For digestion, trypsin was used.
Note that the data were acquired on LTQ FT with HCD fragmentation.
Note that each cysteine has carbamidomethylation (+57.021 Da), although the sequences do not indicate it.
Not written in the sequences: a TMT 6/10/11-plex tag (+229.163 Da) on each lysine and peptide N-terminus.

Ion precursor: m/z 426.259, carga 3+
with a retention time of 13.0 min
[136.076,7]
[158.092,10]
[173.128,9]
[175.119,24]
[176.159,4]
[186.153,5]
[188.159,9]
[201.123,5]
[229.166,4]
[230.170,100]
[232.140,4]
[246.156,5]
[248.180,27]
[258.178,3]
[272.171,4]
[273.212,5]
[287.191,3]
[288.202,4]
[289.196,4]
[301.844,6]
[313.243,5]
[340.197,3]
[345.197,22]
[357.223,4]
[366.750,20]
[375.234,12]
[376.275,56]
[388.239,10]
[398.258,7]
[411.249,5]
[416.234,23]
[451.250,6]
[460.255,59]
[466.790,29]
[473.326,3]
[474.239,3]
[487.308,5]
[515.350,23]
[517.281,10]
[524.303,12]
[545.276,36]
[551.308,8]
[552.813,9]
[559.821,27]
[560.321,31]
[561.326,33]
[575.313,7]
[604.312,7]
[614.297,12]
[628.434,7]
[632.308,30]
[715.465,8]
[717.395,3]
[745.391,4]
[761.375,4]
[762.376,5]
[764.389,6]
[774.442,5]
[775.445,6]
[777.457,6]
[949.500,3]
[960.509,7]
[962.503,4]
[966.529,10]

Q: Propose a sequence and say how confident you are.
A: N(deam)AESLRK - 0.99

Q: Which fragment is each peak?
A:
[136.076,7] ?
[158.092,10] ?
[173.128,9] ?
[175.119,24] ?
[176.159,4] ?
[186.153,5] ?
[188.159,9] ?
[201.123,5] ?
[229.166,4] ?
[230.170,100] intact tag
[232.140,4] ?
[246.156,5] ?
[248.180,27] ?
[258.178,3] y2-NH3 2+
[272.171,4] ?
[273.212,5] ?
[287.191,3] ?
[288.202,4] ?
[289.196,4] ?
[301.844,6] ?
[313.243,5] ?
[340.197,3] ?
[345.197,22] b1
[357.223,4] internal SLR
[366.750,20] y4 2+
[375.234,12] ?
[376.275,56] y1
[388.239,10] a2
[398.258,7] ?
[411.249,5] ?
[416.234,23] b2
[451.250,6] b6 2+
[460.255,59] ?
[466.790,29] y6 2+
[473.326,3] ?
[474.239,3] ?
[487.308,5] ?
[515.350,23] y2-NH3
[517.281,10] a3
[524.303,12] ?
[545.276,36] b3
[551.308,8] ?
[552.813,9] ?
[559.821,27] ?
[560.321,31] ?
[561.326,33] ?
[575.313,7] ?
[604.312,7] a4
[614.297,12] b4-H2O
[628.434,7] y3-NH3
[632.308,30] b4
[715.465,8] y4-NH3
[717.395,3] a5
[745.391,4] b5
[761.375,4] ?
[762.376,5] ?
[764.389,6] ?
[774.442,5] ?
[775.445,6] ?
[777.457,6] ?
[949.500,3] ?
[960.509,7] ?
[962.503,4] ?
[966.529,10] ?

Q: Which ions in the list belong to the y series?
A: y1, y4 and y6.

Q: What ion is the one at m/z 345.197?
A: The signal at m/z 345.197 corresponds to b1, namely the first residue (N), charge 1+.

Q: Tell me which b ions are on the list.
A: b1, b2, b3, b4, b5 and b6.